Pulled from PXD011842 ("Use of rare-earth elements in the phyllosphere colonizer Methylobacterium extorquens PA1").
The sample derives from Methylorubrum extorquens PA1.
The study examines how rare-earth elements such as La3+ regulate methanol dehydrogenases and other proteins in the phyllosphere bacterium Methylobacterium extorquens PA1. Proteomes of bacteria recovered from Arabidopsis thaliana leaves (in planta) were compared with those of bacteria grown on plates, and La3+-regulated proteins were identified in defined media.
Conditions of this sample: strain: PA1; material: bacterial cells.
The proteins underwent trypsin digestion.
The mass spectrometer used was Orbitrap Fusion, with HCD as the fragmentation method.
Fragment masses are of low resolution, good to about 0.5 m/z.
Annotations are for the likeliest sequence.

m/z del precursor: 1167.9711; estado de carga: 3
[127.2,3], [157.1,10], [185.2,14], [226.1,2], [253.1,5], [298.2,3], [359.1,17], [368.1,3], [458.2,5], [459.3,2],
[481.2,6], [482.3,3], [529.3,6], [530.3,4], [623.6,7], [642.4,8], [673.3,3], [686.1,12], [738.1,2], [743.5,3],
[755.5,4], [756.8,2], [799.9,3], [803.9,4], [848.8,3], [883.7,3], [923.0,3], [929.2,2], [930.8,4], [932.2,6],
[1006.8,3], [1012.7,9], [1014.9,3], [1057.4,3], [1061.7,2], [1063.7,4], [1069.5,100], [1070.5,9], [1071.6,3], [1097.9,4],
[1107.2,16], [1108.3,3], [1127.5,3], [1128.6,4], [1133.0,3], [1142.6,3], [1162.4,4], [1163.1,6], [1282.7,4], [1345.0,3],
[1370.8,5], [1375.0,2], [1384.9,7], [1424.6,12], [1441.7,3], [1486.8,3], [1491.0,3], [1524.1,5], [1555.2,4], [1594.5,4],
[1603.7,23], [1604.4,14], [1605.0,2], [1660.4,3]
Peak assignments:
359.1  y3
458.2  y4
529.3  y5
642.4  y6
755.5  y7
883.7  y8
1012.7  y9
1127.5  y10
1370.8  y13
185.2  b2
298.2  b3
157.1  a2 or y1-H2O
Proposed peptide: AIIPGAVISVRPVGVLVMEDDGGEDEKIIAVPSR [90%]
Modified residues: none
Formula: C154H261N41O49S
Monoisotopic mass: 3500.8913 Da
Precursor mass error: +0.1 ppm
Bonds covered: 11 of 33
Organism: Methylorubrum extorquens
Residues the ladder does not order: A1-I2, P4-D21, G22-E24, P32-R34